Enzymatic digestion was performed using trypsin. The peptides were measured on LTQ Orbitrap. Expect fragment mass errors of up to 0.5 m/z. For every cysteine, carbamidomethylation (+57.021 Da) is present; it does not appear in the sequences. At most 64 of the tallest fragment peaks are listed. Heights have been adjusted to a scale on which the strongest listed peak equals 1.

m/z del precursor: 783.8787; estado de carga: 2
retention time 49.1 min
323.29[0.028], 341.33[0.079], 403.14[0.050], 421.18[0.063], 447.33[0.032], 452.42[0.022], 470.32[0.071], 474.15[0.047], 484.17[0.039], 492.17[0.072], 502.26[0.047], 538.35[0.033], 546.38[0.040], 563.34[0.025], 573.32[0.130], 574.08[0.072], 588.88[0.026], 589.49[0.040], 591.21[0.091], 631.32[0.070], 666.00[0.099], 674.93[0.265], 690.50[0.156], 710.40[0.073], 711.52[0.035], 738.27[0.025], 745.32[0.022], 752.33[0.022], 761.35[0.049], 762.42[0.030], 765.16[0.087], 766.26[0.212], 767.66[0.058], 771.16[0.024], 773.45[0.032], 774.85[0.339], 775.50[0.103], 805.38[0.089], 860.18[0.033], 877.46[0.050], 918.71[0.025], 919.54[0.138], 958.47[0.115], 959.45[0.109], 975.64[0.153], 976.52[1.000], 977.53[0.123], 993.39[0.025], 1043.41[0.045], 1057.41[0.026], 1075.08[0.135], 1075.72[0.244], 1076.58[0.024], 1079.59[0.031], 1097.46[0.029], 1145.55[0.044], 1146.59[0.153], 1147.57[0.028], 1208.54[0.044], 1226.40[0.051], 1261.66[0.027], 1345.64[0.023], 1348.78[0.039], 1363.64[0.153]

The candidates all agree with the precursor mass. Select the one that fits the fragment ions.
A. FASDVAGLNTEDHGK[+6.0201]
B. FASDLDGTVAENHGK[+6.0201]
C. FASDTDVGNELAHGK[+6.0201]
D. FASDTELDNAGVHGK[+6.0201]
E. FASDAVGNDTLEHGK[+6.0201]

Choose E, FASDAVGNDTLEHGK[+6.0201]. Counting the matched b and y ions gives 12 for A, 10 for B, 9 for C, 9 for D and 20 for E.

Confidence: very high, 99%
Annotated peaks:
ion	m/z
y9	976.52
precursor-H2O^2	774.85
y13^2	674.93
y10	1075.72
y6	690.50
y11	1146.59
y8	919.54
b6-H2O	573.32
y9 iso1	977.53
y9-H2O	958.47
y13-H2O^2	666.00
b6	591.21
y7	805.38
y14^2	710.40
b5	492.17
b4	421.18
b9	877.46
b5-H2O	474.15
y5	589.49
y13	1348.78
y10^2	538.35
y11 iso1	1147.57
y12	1261.66
a6	563.34
y10 iso1	1076.58
b8-NH3	745.32